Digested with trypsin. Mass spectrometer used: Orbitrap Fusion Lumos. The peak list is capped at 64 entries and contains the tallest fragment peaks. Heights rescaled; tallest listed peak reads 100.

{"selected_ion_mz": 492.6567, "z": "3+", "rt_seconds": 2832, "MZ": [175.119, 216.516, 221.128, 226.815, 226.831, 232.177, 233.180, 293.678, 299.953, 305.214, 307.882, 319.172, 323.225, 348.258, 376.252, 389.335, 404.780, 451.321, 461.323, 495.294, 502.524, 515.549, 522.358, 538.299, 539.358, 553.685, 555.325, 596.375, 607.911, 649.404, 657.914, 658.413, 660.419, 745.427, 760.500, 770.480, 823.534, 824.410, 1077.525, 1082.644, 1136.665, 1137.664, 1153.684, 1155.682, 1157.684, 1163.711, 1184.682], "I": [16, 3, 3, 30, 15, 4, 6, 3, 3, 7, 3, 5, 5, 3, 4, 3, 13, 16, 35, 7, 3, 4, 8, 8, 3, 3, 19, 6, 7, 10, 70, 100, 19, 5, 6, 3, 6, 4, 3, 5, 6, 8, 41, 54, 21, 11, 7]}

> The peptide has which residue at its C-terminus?
R, that is, arginine.

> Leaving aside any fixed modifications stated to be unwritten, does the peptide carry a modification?
Yes, as follows: a TMTpro tag on the N-terminus and a TMTpro tag on K2.

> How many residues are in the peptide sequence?
8 residues.

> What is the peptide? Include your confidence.
[+304.2071]-AK[+304.2071]LPPVSR, probable

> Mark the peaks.
* 175.119 = y1
* 221.128 = y4-NH3^2+
* 305.214 = tag ion
* 348.258 = a1
* 376.252 = b1
* 404.780 = b2^2+
* 461.323 = b3^2+
* 538.299 = y5-NH3
* 555.325 = y5
* 607.911 = b6^2+

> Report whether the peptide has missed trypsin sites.
Yes, 1; the enzyme did not cut after K2.

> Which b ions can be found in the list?
b1, b2, b3 and b6.